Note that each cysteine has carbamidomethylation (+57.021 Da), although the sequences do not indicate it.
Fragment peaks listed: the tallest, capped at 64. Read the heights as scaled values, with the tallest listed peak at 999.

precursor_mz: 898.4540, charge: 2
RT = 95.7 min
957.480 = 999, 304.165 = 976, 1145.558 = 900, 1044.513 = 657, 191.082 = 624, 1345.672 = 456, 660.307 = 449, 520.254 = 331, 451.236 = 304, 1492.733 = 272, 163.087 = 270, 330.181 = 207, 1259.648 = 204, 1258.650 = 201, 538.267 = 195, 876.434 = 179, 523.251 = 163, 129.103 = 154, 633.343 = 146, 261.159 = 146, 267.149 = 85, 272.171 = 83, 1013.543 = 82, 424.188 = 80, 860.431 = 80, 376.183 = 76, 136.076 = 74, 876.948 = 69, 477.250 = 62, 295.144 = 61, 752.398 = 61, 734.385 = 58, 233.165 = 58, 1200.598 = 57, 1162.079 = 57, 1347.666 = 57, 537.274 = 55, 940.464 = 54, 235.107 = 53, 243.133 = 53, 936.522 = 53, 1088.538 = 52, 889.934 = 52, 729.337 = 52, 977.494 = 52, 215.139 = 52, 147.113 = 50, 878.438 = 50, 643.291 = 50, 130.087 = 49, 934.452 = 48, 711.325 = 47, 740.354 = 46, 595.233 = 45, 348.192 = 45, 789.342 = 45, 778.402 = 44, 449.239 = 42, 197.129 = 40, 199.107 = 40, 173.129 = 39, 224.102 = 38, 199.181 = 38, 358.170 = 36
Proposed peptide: (carb)-FLFSLTSPSIHFNDK (prob. 99%)
Calculated mass: 1794.8941 Da | Mass error: -0.4 ppm | Matched intensity: 83% | Cleavages seen: 12 of 14 | Taxon: Homo sapiens | Observed mass: 1794.893 Da | Order taken from the database: S9-I10, N13-D14
Identified fragments:
y8: 957.480
b2: 304.165
y10: 1145.558
y9: 1044.513
b1: 191.082
y12: 1345.672
y5: 660.307
b4-H2O: 520.254
b3: 451.236
y13: 1492.733
a1: 163.087
internal LFS-H2O: 330.181
y11+i: 1259.648
y11: 1258.650
b4: 538.267
y4: 523.251
y1-H2O: 129.103
b5-H2O: 633.343
internal LF: 261.159
y7: 860.431
y3: 376.183
b6: 752.398
b6-H2O: 734.385
internal LF-CO: 233.165
y8-NH3: 940.464
internal FS: 235.107
parent-NH3(2+): 889.934
internal LT: 215.139
y1: 147.113
y5-NH3: 643.291
y1-NH3: 130.087
internal LFS: 348.192
internal FSLT: 449.239
internal LT-H2O: 197.129
y3-H2O: 358.170

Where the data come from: Organism(s): Homo sapiens. Recorded for this sample: strain: U2OS; treatment: hydroxyurea; time: 24 h; extract: His10-SUMO-2 conjugate purification (denaturing). Protein digestion was performed with trypsin. The data were collected using HCD fragmentation.